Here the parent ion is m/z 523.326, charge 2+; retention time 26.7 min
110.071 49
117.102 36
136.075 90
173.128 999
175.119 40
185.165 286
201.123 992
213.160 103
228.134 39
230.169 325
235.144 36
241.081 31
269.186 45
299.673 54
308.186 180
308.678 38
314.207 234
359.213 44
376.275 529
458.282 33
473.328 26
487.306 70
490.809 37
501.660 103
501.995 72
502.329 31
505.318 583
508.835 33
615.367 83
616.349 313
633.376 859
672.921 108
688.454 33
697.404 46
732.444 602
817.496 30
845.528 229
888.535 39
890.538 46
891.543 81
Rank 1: TVIVQEK(tmt)
ID confidence: 99%
Other possibilities: n/a
Cleavages seen: 5 of 6 | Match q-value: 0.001 | Protein match: Low-density lipoprotein receptor-related protein 2 (Lrp2, A2ARV4) | Residues: 1591-1597 | Protein's organism: Mus musculus | Measured neutral mass: 1044.637 Da
Assignments: 173.128 = a(2), 185.165 = internal-VI-CO, 201.123 = b(2), 213.160 = internal-VI, 228.134 = internal-VQ, 230.169 = cleaved tag, 314.207 = b(3), 376.275 = y(1), 487.306 = y(2)-H2O, 505.318 = y(2), 615.367 = y(3)-H2O, 616.349 = y(3)-NH3, 633.376 = y(3), 732.444 = y(4), 845.528 = y(5)

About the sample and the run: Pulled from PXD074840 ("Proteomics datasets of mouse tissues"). Taxon: Mus musculus. For digestion, trypsin was used. Run on Orbitrap Exploris 240, fragmented with HCD.